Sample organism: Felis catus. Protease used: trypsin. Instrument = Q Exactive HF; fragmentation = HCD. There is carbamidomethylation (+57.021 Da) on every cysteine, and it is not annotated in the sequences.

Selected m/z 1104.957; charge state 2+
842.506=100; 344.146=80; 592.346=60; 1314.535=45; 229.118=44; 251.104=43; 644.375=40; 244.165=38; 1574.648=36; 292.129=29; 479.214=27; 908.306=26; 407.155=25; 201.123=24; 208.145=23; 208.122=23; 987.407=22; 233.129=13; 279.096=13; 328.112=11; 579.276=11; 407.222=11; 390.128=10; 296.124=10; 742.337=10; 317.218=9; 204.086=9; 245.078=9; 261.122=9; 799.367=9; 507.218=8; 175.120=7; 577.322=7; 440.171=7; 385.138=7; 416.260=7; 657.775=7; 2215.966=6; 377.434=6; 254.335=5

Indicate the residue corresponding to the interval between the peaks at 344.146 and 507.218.
gap=163.072; residue=tyrosine (Y); residue mass=163.063

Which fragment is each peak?
- a2, 201.123
- b2, 229.118
- y2, 244.165
- int. PDD, 328.112
- b3, 344.146
- int. PDDG, 385.138
- int. DYQ, 407.155
- y3, 407.222
- a4, 479.214
- b4, 507.218
- y5, 579.276
- y12^2, 657.775
- y6, 742.337
- y7, 799.367
- y9, 987.407
- y12, 1314.535
- y14, 1574.648

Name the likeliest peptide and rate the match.
VEDYQPYPDDGMGYGDYPK
Confidence: secure, 99%
Runners-up: nothing close

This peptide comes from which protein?
Complex I-ASHI (NMRK1, A0ABI7YWV1), residues 104 to 122.

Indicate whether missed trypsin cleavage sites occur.
Count: 0.

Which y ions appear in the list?
y2, y3, y5, y6, y7, y9, y12 and y14.

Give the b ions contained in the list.
b2, b3 and b4.